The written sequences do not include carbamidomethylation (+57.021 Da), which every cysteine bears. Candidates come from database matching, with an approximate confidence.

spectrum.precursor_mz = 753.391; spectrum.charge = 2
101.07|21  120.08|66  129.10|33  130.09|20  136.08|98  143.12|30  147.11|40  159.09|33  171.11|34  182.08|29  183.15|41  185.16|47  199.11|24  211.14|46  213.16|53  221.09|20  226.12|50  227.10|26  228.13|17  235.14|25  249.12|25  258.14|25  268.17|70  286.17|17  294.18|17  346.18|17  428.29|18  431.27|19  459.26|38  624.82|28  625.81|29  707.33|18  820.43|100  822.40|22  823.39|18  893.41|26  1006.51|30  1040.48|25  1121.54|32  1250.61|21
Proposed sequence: ATIVDWPGLGYSAR (moderate, 80%); else something else (very low, 20%)
Observed mass: 1504.767 Da
Peak annotations: {"136.08": "imm. Y", "159.09": "imm. W", "228.13": "int GLG", "268.17": "b3-H2O", "286.17": "b3", "820.43": "y8", "1006.51": "y9", "1121.54": "y10"}

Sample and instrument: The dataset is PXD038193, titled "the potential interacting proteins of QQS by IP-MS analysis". The specimen is from Arabidopsis thaliana. Recorded for this sample: material: anthers; time: flower stage 12-15; genotype: QQS overexpression (35S:QQS-Flag); extract: anti-FLAG immunoprecipitation. The protease used was trypsin. For these measurements the instrument was LTQ and fragmentation was done by HCD.